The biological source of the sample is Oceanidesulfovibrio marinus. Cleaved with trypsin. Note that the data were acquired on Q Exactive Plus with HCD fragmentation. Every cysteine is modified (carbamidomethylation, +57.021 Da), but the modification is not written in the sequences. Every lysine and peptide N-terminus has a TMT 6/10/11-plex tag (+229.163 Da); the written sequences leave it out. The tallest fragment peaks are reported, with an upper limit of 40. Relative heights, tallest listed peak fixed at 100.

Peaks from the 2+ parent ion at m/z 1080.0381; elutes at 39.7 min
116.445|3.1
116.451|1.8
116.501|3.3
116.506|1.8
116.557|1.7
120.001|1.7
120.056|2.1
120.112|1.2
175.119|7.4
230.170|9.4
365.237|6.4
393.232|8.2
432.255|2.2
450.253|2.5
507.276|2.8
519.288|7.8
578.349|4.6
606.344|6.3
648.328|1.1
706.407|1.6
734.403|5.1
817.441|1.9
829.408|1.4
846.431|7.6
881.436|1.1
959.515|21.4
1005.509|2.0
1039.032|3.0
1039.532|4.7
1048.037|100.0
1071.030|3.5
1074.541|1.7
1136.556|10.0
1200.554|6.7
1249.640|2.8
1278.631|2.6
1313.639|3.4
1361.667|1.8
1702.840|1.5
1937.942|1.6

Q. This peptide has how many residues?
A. 18 residues.

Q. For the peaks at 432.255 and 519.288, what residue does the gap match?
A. Difference 87.033, in line with serine (S) (residue mass 87.032).

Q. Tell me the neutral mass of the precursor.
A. Neutral mass: 2158.062 Da; formula: (m/z − 1.00728) × 2.

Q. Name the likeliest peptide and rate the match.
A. YGGVQM(ox)GFDLPTESGSLR
Est. probability: 99%

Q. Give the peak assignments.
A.
  175.12 y1
  230.17 cleaved tag
  365.24 a1
  393.23 b1
  432.26 y4
  450.25 b2
  507.28 b3
  519.29 y5
  578.35 a4
  606.34 b4
  648.33 y6
  706.41 a5
  734.40 b5
  817.44 b6-CH4SO
  829.41 y8-NH3
  846.43 y8
  881.44 b6
  959.52 y9
  1048.04 precursor-CH4SO++
  1071.03 precursor-H2O++
  1074.54 y10
  1136.56 b9-CH4SO
  1200.55 b9
  1249.64 b10-CH4SO
  1278.63 y12
  1313.64 b10
  1361.67 y13-CH4SO
  1702.84 y17-CH4SO

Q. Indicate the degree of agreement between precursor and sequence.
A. Error in ppm: +2.3 (calculated m/z 1080.0357).

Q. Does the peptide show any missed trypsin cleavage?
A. No.